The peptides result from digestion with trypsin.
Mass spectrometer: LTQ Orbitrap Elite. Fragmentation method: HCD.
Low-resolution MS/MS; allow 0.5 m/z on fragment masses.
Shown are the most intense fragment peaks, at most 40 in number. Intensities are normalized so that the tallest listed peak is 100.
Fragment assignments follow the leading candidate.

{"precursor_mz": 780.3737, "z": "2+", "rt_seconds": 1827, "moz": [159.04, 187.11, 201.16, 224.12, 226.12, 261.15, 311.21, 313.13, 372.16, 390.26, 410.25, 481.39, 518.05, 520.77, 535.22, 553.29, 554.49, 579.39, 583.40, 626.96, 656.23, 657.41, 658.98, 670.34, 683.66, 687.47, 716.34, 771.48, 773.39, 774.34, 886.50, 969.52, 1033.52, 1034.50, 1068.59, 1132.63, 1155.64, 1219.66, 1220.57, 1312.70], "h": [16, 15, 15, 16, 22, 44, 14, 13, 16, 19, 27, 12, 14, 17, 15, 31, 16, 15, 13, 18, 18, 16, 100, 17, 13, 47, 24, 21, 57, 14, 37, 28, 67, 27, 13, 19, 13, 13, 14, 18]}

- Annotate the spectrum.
  261.15 is y2, 390.26 is y3, 553.29 is y4, 716.34 is y5, 773.39 is y6, 886.50 is y7, 1033.52 is y8, 1132.63 is y9, 1219.66 is y10, 658.98 is y11 2+, 687.47 is y12 2+, 187.11 is b2, 372.16 is y3-H2O, 535.22 is y4-H2O, 226.12 is b3-H2O, 410.25 is b5-H2O, 159.04 is a2, 771.48 is p-H2O 2+, 774.34 is y6 M+1, 1034.50 is y8 M+1

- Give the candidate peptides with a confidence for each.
  VSGPSVM(+15.99)LGYYENK, 0.99

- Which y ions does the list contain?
  y2, y3, y4, y5, y6, y7, y8, y9, y10, y11 and y12.

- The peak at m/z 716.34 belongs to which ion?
  The signal at m/z 716.34 is annotated y5: the last 5 residues (YYENK), charge 1+.